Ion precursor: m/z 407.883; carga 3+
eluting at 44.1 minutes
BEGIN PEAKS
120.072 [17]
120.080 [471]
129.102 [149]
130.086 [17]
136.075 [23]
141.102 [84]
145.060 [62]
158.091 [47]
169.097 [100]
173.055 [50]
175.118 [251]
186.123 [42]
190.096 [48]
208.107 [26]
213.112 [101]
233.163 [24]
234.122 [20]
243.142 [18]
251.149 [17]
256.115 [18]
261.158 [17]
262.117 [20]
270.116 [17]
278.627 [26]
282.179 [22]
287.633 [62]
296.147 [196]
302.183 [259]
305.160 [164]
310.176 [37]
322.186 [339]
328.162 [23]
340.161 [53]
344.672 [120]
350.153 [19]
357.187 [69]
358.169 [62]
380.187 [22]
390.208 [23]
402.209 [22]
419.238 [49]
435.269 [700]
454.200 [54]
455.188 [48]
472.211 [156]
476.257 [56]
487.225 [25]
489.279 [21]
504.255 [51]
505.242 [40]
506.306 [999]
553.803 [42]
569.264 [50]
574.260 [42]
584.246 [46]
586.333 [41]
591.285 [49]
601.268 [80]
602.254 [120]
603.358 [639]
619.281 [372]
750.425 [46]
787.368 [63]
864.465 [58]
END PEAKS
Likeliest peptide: N[Deamidated]GGKNFPAIFR, firm
Modifications: deamidation on N1
Elemental formula: C56H84N16O15
Calculated monoisotopic mass: 1220.6302 Da
Bonds covered: 9 of 10
Protein match: tRNA (guanine-N(7)-)-methyltransferase (METTL1, Q9UBP6)
Protein positions: 247-257
Taxon: Homo sapiens
Neutral mass: 1220.627 Da
Residues the ladder does not order: G3-K4
Peak identities:
  175.118 y1
  322.186 y2
  435.269 y3
  506.306 y4
  603.358 y5
  302.183 y5^2+
  750.425 y6
  864.465 y7
  553.803 y10^2+
  173.055 b2
  358.169 b4
  472.211 b5
  619.281 b6
  787.368 b8
  158.091 y1-NH3
  305.160 y2-NH3
  489.279 y4-NH3
  586.333 y5-NH3
  340.161 b4-H2O
  454.200 b5-H2O
  455.188 b5-NH3
  601.268 b6-H2O
  602.254 b6-NH3
  350.153 b7-NH3^2+
  145.060 a2
  591.285 a6
  402.209 precursor-NH3^3+
  141.102 int. PA-CO
  169.097 int. PA
  186.123 int. GK
  233.163 int. IF-CO
  234.122 int. NF-CO
  243.142 int. KN
  261.158 int. IF
  262.117 int. NF
  282.179 int. PAI
  357.187 int. GGKN
  390.208 int. KNF
  120.080 immonium F

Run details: The origin of the sample is Homo sapiens. The digesting enzyme was trypsin. Fragmentation mode: HCD.